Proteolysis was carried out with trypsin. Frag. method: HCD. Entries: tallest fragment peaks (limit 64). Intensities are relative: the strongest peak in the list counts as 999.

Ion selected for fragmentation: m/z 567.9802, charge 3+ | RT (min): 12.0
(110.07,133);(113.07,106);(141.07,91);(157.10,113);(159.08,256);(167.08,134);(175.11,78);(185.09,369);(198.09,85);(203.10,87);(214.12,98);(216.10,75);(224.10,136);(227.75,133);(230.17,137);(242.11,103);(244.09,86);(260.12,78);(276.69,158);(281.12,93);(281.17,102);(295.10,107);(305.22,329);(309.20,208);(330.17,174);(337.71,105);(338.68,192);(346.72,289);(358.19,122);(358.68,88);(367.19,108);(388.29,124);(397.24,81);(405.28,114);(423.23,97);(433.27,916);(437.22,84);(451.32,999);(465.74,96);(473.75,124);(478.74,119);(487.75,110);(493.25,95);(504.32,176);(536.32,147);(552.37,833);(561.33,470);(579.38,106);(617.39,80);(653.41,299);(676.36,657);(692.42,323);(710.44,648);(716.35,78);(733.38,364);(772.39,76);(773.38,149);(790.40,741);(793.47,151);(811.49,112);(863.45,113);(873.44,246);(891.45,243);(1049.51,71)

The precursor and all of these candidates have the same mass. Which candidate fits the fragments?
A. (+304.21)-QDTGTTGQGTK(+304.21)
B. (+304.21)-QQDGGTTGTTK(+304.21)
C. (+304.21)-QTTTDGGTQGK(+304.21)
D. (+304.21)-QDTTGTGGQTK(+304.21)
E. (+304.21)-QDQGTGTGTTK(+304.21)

B fits best. Matched b and y fragment ions: 4 for A, 13 for B, 2 for C, 4 for D and 11 for E.

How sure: 99%
Explained peaks:
  141.07 internal GT-H2O
  159.08 internal GT
  175.11 internal TT-CO
  185.09 internal TT-H2O
  198.09 internal GGT-H2O
  203.10 internal TT
  216.10 internal GGT
  242.11 internal GTT-H2O
  244.09 internal QD
  260.12 internal GTT
  276.69 y2++
  305.22 tag ion
  346.72 y4-H2O++
  397.24 y5-H2O++
  405.28 a1
  433.27 b1
  451.32 y1
  552.37 y2
  561.33 b2
  653.41 y3
  676.36 b3
  692.42 y4-H2O
  710.44 y4
  716.35 b4-NH3
  733.38 b4
  772.39 b5-H2O
  773.38 b5-NH3
  790.40 b5
  793.47 y5-H2O
  811.49 y5
  863.45 a6
  873.44 b6-H2O
  891.45 b6
  1049.51 b8